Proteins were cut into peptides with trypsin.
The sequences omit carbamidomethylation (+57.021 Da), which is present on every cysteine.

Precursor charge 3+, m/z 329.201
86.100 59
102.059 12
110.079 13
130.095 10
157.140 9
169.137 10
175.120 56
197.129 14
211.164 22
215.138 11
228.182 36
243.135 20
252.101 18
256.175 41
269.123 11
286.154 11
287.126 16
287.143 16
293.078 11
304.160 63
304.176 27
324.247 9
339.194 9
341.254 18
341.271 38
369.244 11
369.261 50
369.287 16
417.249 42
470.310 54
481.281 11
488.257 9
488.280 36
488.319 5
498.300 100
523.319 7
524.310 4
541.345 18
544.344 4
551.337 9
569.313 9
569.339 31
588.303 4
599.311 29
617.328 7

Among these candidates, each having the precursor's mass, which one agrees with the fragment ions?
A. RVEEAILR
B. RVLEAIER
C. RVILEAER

Answer: B

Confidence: very strong
Fragment ions: 498.300 is b4; 304.160 is y2; 175.120 is y1; 470.310 is a4; 369.261 is b3; 417.249 is y3; 256.175 is b2; 341.271 is a3; 228.182 is a2; 488.280 is y4; 569.339 is b5; 599.311 is y5-18; 243.135 is LE internal; 541.345 is a5; 286.154 is y2-18; 481.281 is b4-17; 215.138 is LE-28 internal; 551.337 is b5-18; 617.328 is y5